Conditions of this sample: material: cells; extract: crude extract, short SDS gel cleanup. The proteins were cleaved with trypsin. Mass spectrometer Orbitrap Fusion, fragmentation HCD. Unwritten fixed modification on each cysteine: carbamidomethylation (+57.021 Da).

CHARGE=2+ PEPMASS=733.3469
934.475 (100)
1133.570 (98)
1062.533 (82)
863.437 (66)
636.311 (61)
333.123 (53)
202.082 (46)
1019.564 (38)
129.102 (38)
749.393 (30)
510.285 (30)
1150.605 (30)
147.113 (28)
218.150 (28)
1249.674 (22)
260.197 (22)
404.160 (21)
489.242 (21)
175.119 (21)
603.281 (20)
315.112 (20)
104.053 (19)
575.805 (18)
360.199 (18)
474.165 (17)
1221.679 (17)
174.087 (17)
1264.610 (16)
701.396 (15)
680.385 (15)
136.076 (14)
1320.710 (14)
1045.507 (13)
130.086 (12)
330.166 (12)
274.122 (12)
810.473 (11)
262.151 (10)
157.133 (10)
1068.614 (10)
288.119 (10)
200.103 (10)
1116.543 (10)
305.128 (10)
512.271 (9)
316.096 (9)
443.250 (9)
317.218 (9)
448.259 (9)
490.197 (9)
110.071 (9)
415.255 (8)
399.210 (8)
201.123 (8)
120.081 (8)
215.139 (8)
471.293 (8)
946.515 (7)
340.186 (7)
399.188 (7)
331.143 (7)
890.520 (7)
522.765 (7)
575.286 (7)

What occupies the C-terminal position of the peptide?
Residue: arginine (R).

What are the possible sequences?
NSMAQANIFENAR (prob. 99%)

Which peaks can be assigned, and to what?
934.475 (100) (y8)
1133.570 (98) (y10)
1062.533 (82) (y9)
863.437 (66) (y7)
636.311 (61) (y5)
333.123 (53) (b3)
202.082 (46) (b2)
1019.564 (38) (unassigned)
129.102 (38) (unassigned)
749.393 (30) (y6)
510.285 (30) (unassigned)
1150.605 (30) (unassigned)
147.113 (28) (unassigned)
218.150 (28) (unassigned)
1249.674 (22) (unassigned)
260.197 (22) (unassigned)
404.160 (21) (b4)
489.242 (21) (y4)
175.119 (21) (y1)
603.281 (20) (unassigned)
315.112 (20) (b3-H2O)
104.053 (19) (imm. M)
575.805 (18) (unassigned)
360.199 (18) (y3)
474.165 (17) (unassigned)
1221.679 (17) (unassigned)
174.087 (17) (a2)
1264.610 (16) (y11)
701.396 (15) (unassigned)
680.385 (15) (unassigned)
136.076 (14) (unassigned)
1320.710 (14) (unassigned)
1045.507 (13) (y9-NH3)
130.086 (12) (unassigned)
330.166 (12) (unassigned)
274.122 (12) (unassigned)
810.473 (11) (unassigned)
262.151 (10) (unassigned)
157.133 (10) (unassigned)
1068.614 (10) (unassigned)
288.119 (10) (unassigned)
200.103 (10) (AQ internal)
1116.543 (10) (y10-NH3)
305.128 (10) (a3)
512.271 (9) (unassigned)
316.096 (9) (b3-NH3)
443.250 (9) (unassigned)
317.218 (9) (unassigned)
448.259 (9) (unassigned)
490.197 (9) (unassigned)
110.071 (9) (unassigned)
415.255 (8) (unassigned)
399.210 (8) (unassigned)
201.123 (8) (unassigned)
120.081 (8) (imm. F)
215.139 (8) (unassigned)
471.293 (8) (unassigned)
946.515 (7) (unassigned)
340.186 (7) (unassigned)
399.188 (7) (unassigned)
331.143 (7) (MAQ internal)
890.520 (7) (unassigned)
522.765 (7) (y9-H2O++)
575.286 (7) (unassigned)
Another precursor seems to contribute: ANGRPIAPLEMVAK (2+), giving 147.11 [y1] | 218.15 [y2] | 317.22 [y3] | 399.21 [b4] | 448.26 [y4] | 680.39 [b7] | 890.52 [b9] | 1019.56 [b10] | 1068.61 [y10] | 1150.61 [b11] | 1249.67 [b12] | 1320.71 [b13]